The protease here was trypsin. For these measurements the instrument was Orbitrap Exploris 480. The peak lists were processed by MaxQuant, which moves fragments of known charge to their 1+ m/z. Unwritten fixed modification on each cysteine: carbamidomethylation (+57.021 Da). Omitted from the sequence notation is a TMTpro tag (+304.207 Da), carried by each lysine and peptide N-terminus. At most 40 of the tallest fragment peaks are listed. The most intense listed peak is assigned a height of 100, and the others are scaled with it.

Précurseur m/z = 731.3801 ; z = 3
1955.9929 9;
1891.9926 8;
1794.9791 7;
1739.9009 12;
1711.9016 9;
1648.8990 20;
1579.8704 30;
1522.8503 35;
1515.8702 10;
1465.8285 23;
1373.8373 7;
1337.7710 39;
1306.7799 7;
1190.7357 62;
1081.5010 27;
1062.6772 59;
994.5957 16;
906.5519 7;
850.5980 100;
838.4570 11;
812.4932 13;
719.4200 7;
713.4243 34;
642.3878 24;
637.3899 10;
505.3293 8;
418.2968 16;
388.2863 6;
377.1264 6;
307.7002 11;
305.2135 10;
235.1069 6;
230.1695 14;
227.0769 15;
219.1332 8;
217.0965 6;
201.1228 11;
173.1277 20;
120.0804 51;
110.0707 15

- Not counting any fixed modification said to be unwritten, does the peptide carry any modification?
  Yes, the peptide has oxidation on M6.

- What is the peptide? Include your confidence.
  LKPDQM(ox)QGGCFSIS
ID confidence: confident, 99%

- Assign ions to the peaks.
  immonium F at 120.0804 | y2-H2O at 201.1228 | int FS-H2O at 217.0965 | y2 at 219.1332 | int FS at 235.1069 | whole tag at 305.2135 | b1 at 418.2968 | b2 at 850.5980 | b4 at 1062.6772 | b5 at 1190.7357 | b6 at 1337.7710 | b7 at 1465.8285 | b9-CH4SO at 1515.8702 | b8 at 1522.8503 | b9 at 1579.8704 | a10 at 1711.9016 | b10 at 1739.9009 | b12-H2O at 1955.9929

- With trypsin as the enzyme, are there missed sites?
  The peptide contains none.

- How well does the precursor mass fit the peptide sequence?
  The theoretical value, m/z 731.3827, yields a relative error of -3.5 ppm.